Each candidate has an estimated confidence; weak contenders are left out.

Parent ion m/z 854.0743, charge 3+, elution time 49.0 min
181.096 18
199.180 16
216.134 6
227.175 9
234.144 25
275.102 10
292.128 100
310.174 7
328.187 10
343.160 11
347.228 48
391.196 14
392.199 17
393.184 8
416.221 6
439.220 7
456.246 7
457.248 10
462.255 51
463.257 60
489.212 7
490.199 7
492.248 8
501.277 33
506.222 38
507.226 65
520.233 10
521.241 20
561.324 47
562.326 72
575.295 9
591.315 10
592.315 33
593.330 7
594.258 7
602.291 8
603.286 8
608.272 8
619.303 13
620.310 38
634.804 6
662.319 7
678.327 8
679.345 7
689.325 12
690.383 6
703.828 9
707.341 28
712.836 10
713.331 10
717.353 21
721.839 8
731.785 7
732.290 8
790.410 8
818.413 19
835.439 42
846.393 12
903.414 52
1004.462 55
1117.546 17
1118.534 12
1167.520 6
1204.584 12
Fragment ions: y(4) 501.277, y(6) 717.353, y(7) 846.393, y(8) 903.414, y(9) 1004.462, y(10) 1117.546, y(11) 1204.584, y(21)²⁺ 1167.520, b(2) 227.175, a(2) 199.180
Best hit: IISSHGC[+57.0215]K[+58.0055]VDNSSLTGESEPQTR
Posterior probability: 35%

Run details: The sample was taken from Mus musculus. Sample details: genotype: wild type. For digestion, trypsin was used. Acquisition: HCD on Q Exactive Plus.